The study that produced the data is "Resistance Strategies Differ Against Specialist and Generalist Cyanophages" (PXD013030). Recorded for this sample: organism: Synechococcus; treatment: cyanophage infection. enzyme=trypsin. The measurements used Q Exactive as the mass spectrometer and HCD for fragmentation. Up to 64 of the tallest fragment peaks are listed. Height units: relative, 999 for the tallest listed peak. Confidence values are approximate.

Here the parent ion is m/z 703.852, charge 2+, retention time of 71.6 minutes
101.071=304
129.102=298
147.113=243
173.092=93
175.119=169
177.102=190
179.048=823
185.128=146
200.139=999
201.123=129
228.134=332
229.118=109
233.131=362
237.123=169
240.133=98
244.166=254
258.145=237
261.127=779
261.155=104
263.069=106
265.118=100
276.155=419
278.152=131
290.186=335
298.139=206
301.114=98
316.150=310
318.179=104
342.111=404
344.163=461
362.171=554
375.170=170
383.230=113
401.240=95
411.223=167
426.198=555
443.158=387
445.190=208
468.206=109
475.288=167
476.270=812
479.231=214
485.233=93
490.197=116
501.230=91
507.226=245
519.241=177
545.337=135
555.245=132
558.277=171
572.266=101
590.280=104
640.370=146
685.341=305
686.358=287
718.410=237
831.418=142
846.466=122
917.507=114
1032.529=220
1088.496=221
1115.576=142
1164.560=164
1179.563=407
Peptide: (cam)-AVM(ox)DAQGSVLTNK, toss-up, 60%
Precursor neutral mass: 1405.689 Da
Marked peaks: a1 101.071; y1-H2O 129.102; y1 147.113; a2 200.139; b2 228.134; y2 261.155; b3 375.170; int. SVLT 401.240; b4-CH4SO 426.198; y4 475.288; b4 490.197; y11²⁺ 590.280; y7 718.410; y8 846.466; y9 917.507; y10 1032.529; y11 1179.563